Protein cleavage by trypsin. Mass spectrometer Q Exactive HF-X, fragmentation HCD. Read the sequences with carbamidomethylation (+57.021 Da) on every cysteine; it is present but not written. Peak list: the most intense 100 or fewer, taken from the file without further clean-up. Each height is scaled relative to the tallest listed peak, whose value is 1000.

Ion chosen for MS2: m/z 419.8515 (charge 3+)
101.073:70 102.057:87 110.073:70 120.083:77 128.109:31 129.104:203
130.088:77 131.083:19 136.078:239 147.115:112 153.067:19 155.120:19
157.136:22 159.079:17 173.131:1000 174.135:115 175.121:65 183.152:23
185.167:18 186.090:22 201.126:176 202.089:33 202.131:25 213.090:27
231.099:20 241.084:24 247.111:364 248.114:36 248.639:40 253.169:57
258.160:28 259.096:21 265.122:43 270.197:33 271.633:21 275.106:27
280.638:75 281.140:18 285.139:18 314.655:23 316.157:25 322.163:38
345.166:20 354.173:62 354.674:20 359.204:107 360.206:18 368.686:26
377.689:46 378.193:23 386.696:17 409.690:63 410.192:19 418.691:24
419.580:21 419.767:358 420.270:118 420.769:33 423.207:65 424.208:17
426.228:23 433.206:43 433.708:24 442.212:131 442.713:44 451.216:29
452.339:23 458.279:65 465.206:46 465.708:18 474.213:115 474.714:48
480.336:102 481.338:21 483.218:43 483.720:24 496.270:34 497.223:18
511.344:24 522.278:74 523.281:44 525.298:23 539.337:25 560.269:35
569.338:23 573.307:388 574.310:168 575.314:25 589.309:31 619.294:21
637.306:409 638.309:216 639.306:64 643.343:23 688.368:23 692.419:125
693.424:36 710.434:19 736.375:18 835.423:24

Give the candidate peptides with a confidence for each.
EYEEFHTM(ox)R, almost certain, 99%

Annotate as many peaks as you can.
102.057 a1
110.073 Imm-H
120.083 Imm-F
136.078 Imm-Y
153.067 y2-NH3^2
175.121 y1
248.639 y4-CH4SO^2
258.160 y2-CH4SO
265.122 a2
271.633 y4-H2O^2
275.106 b2-H2O
280.638 y4^2
281.140 y4^2 M+1
345.166 y5-H2O^2
354.173 y5^2
354.674 y5^2 M+1
409.690 y6-H2O^2
410.192 y6-H2O^2 M+1
423.207 y3
424.208 y3 M+1
451.216 y7-CH4SO^2
474.213 y7-H2O^2
474.714 y7-H2O^2 M+1
483.218 y7^2
483.720 y7^2 M+1
496.270 y4-CH4SO
560.269 y4
643.343 y5-CH4SO
Probable second peptide in the scan: TVDSLM(ox)R/2 at m/z 419.22, with b2 201.126, b3 316.157, y4 522.278, y5 637.306, y6 736.375